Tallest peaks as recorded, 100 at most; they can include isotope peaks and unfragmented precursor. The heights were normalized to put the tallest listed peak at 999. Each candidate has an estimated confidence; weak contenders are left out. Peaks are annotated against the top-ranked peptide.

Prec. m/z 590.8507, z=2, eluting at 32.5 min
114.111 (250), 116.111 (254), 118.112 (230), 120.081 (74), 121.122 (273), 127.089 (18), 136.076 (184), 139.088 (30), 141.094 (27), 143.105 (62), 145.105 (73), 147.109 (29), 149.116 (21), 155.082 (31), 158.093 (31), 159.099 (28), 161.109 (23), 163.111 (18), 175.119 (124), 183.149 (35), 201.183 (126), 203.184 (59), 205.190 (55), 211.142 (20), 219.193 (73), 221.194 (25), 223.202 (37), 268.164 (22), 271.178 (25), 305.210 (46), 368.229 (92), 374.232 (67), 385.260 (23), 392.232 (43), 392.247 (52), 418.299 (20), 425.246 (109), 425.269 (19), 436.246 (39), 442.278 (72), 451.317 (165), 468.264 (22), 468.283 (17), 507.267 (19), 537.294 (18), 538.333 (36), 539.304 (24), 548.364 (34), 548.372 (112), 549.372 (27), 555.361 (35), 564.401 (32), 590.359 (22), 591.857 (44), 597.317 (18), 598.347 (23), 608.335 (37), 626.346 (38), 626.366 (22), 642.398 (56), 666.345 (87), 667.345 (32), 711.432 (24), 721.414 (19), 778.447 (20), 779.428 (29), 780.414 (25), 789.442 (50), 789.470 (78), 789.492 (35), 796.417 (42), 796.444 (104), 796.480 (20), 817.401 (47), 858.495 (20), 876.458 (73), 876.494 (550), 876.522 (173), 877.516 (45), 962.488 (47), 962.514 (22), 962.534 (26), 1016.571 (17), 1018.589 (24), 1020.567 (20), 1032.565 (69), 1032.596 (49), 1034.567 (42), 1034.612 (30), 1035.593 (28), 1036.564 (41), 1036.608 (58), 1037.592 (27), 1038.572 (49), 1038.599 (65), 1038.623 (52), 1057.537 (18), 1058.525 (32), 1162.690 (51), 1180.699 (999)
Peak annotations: y1 +R 175.119 | y3 +PL 385.260 | y4 +G 442.278 | y5 +L 555.361 | y6 +S 642.398 | y7 +F 789.470 | b1 +(+304.21)-S 392.247 | b2 +F 539.304 | b3 +S 626.346 | b5 +LG 796.444 | y1-NH3 158.093 | y2-NH3 271.178 | y3-NH3 368.229 | y4-NH3 425.246 | y5-NH3 538.333 | b3-H2O 608.335 | b4-H2O 721.414 | b5-H2O 778.447 | a3 598.347 | p 1180.699 | tag reporter 114.111 | tag reporter 116.111 | tag reporter 118.112 | tag reporter 121.122
Assignment: (+304.21)-SFSLGPLR (near certain)
Modified residues: an iTRAQ 8-plex tag on the N-terminus
Precursor error: -4.2 ppm
Intensity explained: 44%
Cleavages seen: 6 of 7
Precursor neutral mass: 1179.687 Da
Order taken from the database: P6-L7

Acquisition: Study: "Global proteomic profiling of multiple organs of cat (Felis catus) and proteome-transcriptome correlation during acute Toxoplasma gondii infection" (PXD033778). organism=Felis catus. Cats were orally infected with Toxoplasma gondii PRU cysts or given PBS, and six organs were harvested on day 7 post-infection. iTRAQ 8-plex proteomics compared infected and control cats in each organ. Conditions of this sample: time: 7 days post-infection. Digestion: trypsin. Source instrument: TripleTOF 5600.